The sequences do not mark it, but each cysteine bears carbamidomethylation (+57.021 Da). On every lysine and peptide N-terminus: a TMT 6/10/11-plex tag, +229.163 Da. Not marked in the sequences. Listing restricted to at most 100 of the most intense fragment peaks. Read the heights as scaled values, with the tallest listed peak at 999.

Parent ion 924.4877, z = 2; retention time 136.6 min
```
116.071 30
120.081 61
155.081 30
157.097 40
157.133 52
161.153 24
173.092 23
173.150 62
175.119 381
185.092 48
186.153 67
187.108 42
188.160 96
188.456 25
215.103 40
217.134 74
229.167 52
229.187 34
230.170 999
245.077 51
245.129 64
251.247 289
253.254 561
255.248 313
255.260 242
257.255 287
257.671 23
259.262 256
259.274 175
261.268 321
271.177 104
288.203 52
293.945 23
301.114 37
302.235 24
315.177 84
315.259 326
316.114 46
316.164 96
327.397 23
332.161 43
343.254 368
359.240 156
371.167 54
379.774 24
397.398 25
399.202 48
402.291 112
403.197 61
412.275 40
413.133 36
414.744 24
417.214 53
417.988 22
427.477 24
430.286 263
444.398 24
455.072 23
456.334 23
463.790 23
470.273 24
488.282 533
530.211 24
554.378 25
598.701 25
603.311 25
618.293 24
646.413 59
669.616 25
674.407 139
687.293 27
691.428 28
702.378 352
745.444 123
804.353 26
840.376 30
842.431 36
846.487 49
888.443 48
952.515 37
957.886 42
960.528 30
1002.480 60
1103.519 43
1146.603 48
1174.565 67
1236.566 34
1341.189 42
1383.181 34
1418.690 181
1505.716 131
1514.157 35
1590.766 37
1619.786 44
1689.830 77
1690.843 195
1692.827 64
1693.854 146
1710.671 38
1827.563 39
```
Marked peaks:
120.081: imm. F
175.119: y1
230.170: cleaved tag
271.177: y2-NH3
288.203: y2
301.114: internal NAD
315.259: a1
316.114: internal DEA
316.164: internal PFA
332.161: internal SPF
343.254: b1
359.240: y3
402.291: a2
403.197: internal SPFA
412.275: b2-H2O
417.214: internal PFAT
430.286: b2
470.273: y4-H2O
488.282: y4
603.311: y5
646.413: a4
674.407: b4
702.378: y6
745.444: b5
846.487: b6
888.443: y8
960.528: b7
1002.480: y9
1146.603: b9
1174.565: y11
1418.690: y13
1505.716: y14
Interpretation: LSPFATNADVDEALR
Posterior probability: 0.99
Modifications: only the fixed ones | Elemental formula: C78[13C]4H131N20[15N]O27 | Bond coverage: 12 of 14 | Taxon: Mytilus galloprovincialis | Precursor neutral mass: 1846.961 Da | Stretches of unproven order: P3-F4, A8-D9

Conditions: Taxonomy: Mytilus galloprovincialis. Recorded for this sample: material: oocytes; multiplexed conditions: seawater control, DMSO 1.5 M, ethylene glycol 1.5 M, each cryoprotectant with flash freezing or monitored slow freezing; fraction: 3. Protein cleavage by trypsin. Measured on LTQ Orbitrap Elite.